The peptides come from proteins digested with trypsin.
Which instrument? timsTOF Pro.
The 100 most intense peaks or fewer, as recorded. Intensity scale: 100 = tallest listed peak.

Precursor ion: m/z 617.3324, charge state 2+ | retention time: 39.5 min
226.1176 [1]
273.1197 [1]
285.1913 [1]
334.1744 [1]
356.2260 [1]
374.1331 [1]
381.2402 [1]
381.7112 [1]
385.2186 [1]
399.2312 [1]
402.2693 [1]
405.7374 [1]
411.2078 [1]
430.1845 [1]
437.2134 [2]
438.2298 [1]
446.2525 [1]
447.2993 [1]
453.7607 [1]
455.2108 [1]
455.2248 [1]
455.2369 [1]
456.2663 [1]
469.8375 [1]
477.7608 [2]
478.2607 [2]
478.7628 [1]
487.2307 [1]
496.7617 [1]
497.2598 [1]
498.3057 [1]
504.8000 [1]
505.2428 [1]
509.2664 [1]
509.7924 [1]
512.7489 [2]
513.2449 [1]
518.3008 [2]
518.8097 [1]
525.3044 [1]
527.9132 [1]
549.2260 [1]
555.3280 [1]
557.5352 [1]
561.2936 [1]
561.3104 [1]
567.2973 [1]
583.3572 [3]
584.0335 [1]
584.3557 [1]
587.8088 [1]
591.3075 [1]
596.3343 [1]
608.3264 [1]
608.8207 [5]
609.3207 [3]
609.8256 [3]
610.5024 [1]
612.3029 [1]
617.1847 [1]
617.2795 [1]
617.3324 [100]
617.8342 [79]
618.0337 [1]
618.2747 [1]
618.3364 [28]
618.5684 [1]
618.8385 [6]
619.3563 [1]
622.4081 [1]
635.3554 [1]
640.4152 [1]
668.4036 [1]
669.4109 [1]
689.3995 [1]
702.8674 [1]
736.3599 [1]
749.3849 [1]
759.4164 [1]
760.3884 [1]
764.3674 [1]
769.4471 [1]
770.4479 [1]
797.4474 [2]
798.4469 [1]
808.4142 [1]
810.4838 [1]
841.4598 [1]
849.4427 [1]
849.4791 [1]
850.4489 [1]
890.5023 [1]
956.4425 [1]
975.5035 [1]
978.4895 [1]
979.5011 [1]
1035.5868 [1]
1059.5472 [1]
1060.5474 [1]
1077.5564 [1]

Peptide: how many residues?
10 residues.

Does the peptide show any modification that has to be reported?
Modifications to report: none.

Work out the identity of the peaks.
mz,ion
437.2134,y3
736.3599,y6
849.4427,y7
978.4895,y8
1077.5564,y9
385.2186,b3
498.3057,b4
555.3280,b5
668.4036,b6
797.4474,b7
399.2312,b7++
1059.5472,b9
273.1197,y2-NH3
549.2260,y4-NH3
640.4152,a6
608.3264,parent-H2O++
608.8207,parent-NH3++
617.3324,parent++
609.3207,parent-NH3++ isotope
609.8256,parent-NH3++ 2nd isotope
617.8342,parent++ isotope
618.3364,parent++ 2nd isotope
618.8385,parent++ 3rd isotope
669.4109,b6 isotope
798.4469,b7 isotope
850.4489,y7 isotope
979.5011,y8 isotope
1060.5474,b9 isotope

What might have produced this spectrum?
1. RVELGLEFDR (prob. 99%)

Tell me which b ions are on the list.
b3, b4, b5, b6, b7 and b9.

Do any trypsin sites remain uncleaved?
1, after R1.